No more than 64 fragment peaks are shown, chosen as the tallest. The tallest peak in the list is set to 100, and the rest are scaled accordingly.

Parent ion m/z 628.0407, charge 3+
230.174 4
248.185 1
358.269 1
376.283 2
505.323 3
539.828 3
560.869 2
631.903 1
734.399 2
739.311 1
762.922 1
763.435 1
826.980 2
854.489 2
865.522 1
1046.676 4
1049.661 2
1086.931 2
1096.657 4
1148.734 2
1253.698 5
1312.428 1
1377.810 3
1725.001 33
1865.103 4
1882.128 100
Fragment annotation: y1 +K(tmt) 376.283 | y2 +E 505.323 | y4 +ND 734.399 | y9++ 762.922 | b2++ +K(tmt)K(tmt) 358.269 | b5 +GYN 1049.661 | b6 +V 1148.734 | b8 +ND 1377.810 | precursor 1882.128 | cleaved tag 230.174
Matches:
1. K(tmt)K(tmt)GYNVNDEK(tmt) 0.60
2. (tmt)-KK(tmt)GYNVNDEK(tmt) 0.25
The peaks do not settle the modification site.
Protein match: Brain acid soluble protein 1 (Basp1, Q91XV3) | Location: 9-18

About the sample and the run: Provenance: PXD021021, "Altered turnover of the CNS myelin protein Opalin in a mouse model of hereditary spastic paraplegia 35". The material is from Mus musculus. Experimental condition: material: brain myelin; mixed conditions: wild type and FA2H knockout at 6, 13 and 17 months. Digestion was done with trypsin. Instrument of acquisition: LTQ Orbitrap Velos. Note that fragments of known charge are reported as if singly charged.